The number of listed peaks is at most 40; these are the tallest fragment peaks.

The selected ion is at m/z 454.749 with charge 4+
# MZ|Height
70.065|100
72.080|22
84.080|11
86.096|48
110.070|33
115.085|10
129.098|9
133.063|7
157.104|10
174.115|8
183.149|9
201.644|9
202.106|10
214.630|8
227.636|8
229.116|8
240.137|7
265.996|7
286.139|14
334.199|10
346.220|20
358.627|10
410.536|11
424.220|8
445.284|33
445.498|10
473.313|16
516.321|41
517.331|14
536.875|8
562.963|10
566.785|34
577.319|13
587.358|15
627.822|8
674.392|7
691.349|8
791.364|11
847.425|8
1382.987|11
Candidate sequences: {"IGDPVEHGVIDPAAVK(+43.01)R": 0.40}
Labelled peaks: {"346.220": "y2", "445.284": "y3", "516.321": "y4", "587.358": "y5", "286.139": "b3", "566.785": "b11^2", "214.630": "y3-17^2", "334.199": "y6-17^2", "229.116": "int VE", "70.065": "imm P", "72.080": "imm V", "86.096": "imm L/I", "110.070": "imm H"}

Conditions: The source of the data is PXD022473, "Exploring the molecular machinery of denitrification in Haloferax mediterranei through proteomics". The analysed material came from Haloferax mediterranei ATCC 33500. Proteolysis was carried out with trypsin. Method used for fragmentation: CID.